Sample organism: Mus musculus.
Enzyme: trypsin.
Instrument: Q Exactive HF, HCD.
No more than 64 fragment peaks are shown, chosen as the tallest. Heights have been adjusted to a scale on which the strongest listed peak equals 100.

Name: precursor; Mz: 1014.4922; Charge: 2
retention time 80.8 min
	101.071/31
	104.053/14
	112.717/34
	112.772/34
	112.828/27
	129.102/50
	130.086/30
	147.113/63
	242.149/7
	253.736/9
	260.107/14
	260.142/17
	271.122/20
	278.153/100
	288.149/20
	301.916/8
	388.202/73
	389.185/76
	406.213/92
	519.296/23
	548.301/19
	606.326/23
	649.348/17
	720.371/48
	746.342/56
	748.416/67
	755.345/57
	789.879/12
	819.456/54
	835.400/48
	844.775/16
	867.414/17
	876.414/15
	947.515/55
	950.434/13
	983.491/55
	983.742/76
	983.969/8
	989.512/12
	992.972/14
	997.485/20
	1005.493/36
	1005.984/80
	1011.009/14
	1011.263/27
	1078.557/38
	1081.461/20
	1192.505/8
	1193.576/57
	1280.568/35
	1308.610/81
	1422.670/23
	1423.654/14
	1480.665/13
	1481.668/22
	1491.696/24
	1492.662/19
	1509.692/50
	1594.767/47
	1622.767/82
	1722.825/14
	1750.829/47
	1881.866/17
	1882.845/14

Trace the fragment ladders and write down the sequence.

Since the precursor at m/z 1014.4922 has charge 2+, its neutral mass is 2026.970 Da.

Beginning at water plus a proton (19.018), read the y ions from the C-terminus:
y1 147.113: +128.095 = K
y2 278.153: +131.040 = M
y3 406.213: +128.060 = Q
y4 519.296: +113.083 = L/I
y5 606.326: +87.030 = S
y6 720.371: +114.045 = N
y7 835.400: +115.029 = D
y8 950.434: +115.034 = D
y9 1081.461: +131.027 = M
y11 1280.568: +199.107 = perhaps A + Q (order unknown)
y13 1480.665: +200.097 = perhaps A + E, or L/I + S, or T + V (order unknown)
Difference between MH+ and the last y ion: 547.31 = residues not identified by this step

Stepping through the b ions from the N-terminus, beginning from a proton (1.007):
b2 288.149: +287.142 = perhaps M + R, or T + W (order unknown)
b4 548.301: +260.152 = perhaps F + L/I (order unknown)
b5 649.348: +101.047 = T
b6 748.416: +99.068 = V
b7 819.456: +71.040 = A
b8 947.515: +128.059 = Q
b9 1078.557: +131.042 = M
b10 1193.576: +115.019 = D
b11 1308.610: +115.034 = D
b13 1509.692: +201.082 = perhaps N + S (order unknown)
b14 1622.767: +113.075 = L/I
b15 1750.829: +128.062 = Q
b16 1881.866: +131.037 = M
From the last b ion to the whole peptide (MH+ - H2O): 128.10 = K

The steps fix <gap 287.142><gap 260.152>TVAQMDDNSLQMK, where a mass stands for residues that they leave open. Any L could be I.

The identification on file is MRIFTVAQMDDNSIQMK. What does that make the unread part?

- MR: calculated 287.142, observed 287.142
- IF: calculated 260.152, observed 260.152
The whole peptide comes to 2026.964 Da, against 2026.970 measured.

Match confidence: 99%
Fragment annotation:
ion	m/z
y2	278.153
y3	406.213
b14	1622.767
b11	1308.610
precursor-17^2	1005.984
y3-17	389.185
y3-18	388.202
b6	748.416
y1	147.113
b13^2	755.345
b10	1193.576
b13-18^2	746.342
b8	947.515
b7	819.456
y1-18	129.102
b13	1509.692
y6	720.371
y7	835.400
b15	1750.829
a14	1594.767
b9	1078.557
precursor-18^2	1005.493
y11	1280.568
imm Q	101.071
y1-17	130.086
y4	519.296
y5	606.326
y13 13C	1481.668
b2	288.149
b2-17	271.122
y9	1081.461
b13-17	1492.662
b4	548.301
b16	1881.866
b5	649.348
y2-18	260.142
imm M	104.053
internal QM	260.107
y15-18	1722.825
y8	950.434
y13	1480.665
y10-17	1192.505
internal IQ	242.149